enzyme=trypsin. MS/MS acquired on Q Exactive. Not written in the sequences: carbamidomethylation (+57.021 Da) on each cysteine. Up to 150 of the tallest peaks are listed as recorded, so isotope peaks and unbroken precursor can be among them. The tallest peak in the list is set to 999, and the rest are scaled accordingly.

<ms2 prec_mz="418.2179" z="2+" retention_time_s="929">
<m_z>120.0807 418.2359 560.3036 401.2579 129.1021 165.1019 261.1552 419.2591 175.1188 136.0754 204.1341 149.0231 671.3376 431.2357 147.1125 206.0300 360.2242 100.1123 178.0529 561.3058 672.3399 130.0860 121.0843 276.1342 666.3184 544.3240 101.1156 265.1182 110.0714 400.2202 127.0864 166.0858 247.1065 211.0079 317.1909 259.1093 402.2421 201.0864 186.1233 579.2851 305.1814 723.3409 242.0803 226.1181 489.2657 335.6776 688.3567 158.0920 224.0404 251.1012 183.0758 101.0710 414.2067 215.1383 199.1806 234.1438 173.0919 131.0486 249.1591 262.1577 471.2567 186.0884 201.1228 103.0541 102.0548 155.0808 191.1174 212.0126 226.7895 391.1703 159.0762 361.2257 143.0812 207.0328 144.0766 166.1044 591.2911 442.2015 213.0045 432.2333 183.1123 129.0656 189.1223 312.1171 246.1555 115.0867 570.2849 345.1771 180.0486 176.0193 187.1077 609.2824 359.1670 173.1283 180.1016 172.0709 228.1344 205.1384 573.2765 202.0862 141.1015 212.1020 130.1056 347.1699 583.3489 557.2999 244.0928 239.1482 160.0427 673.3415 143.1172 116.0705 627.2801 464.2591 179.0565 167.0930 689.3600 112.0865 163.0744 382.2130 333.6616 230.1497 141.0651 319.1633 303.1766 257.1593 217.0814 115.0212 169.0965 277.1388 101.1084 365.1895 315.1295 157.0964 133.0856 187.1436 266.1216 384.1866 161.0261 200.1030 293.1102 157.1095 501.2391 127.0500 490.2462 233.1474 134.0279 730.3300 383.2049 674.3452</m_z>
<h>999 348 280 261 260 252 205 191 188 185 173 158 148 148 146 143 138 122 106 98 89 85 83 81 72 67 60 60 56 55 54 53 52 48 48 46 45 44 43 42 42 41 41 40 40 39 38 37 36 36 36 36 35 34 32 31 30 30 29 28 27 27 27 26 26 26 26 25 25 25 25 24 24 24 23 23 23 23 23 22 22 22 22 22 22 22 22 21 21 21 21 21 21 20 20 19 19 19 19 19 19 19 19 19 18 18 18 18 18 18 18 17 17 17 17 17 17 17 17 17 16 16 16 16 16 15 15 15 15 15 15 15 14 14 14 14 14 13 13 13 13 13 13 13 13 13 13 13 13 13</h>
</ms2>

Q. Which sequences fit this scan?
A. FQAEVGGK [0.99]

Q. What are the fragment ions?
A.
m/z 101.0710: Q immonium
m/z 101.1084: K immonium
m/z 102.0548: E immonium
m/z 120.0807: F immonium
m/z 121.0843: F immonium M+1
m/z 129.1021: y1-H2O
m/z 130.0860: y1-NH3
m/z 130.1056: y1-H2O M+1
m/z 147.1125: y1
m/z 186.1233: y2-H2O
m/z 187.1077: y2-NH3
m/z 204.1341: y2
m/z 205.1384: y2 M+1
m/z 259.1093: b2-NH3
m/z 261.1552: y3
m/z 262.1577: y3 M+1
m/z 276.1342: b2
m/z 277.1388: b2 M+1
m/z 335.6776: y7-H2O²⁺
m/z 347.1699: b3
m/z 360.2242: y4
m/z 361.2257: y4 M+1
m/z 471.2567: y5-H2O
m/z 489.2657: y5
m/z 560.3036: y6
m/z 561.3058: y6 M+1
m/z 671.3376: y7-NH3
m/z 672.3399: y7-NH3 M+1
m/z 673.3415: y7-NH3 M+2
m/z 674.3452: y7-NH3 M+3
m/z 688.3567: y7
m/z 689.3600: y7 M+1

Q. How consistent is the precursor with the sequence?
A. theoretical_mz=418.2191; error=-2.8 ppm.

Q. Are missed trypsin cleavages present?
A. No.

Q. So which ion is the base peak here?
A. The peak at m/z 120.0807 is assigned to F immonium, which represents the immonium ion of phenylalanine.

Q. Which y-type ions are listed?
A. y1, y2, y3, y4, y5, y6 and y7.